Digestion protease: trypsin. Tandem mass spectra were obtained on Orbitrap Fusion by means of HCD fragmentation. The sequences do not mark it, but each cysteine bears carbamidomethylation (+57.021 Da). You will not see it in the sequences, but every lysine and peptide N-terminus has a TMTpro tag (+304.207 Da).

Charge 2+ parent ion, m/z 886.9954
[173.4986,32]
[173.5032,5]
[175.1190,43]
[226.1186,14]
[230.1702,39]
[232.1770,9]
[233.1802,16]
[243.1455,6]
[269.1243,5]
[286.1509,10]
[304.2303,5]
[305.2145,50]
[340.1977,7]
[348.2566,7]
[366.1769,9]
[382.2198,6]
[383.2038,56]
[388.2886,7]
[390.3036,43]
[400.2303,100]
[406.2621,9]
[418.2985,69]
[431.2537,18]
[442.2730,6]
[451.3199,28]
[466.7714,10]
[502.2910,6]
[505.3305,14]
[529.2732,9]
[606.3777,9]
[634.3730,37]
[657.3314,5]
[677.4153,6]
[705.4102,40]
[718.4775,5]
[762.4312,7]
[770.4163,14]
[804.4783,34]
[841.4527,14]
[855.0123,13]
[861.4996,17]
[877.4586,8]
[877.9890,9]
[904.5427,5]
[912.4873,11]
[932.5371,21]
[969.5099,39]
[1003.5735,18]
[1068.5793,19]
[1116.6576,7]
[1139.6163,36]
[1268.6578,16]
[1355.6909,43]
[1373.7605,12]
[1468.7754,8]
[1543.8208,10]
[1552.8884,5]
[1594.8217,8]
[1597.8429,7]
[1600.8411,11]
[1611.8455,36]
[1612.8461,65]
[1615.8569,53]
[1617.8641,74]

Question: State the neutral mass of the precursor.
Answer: The value is 1771.976 Da, the product of (m/z − 1.00728) and 2.

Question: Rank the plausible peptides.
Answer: {"LSEAVGAALQEPQR": 0.99}

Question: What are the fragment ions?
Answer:
y_1 175.1190
PQ internal 226.1186
y_2-NH3 286.1509
intact tag 305.2145
y_3-H2O 382.2198
y_3-NH3 383.2038
a_1 390.3036
y_3 400.2303
b_1 418.2985
b_2 505.3305
y_4 529.2732
a_3 606.3777
b_3 634.3730
y_5 657.3314
a_4 677.4153
b_4 705.4102
y_6 770.4163
b_5 804.4783
y_7 841.4527
b_6 861.4996
precursor-H2O²⁺ 877.9890
a_7 904.5427
y_8 912.4873
b_7 932.5371
y_9 969.5099
b_8 1003.5735
y_10 1068.5793
b_9 1116.6576
y_11 1139.6163
y_12 1268.6578
y_13 1355.6909
b_11 1373.7605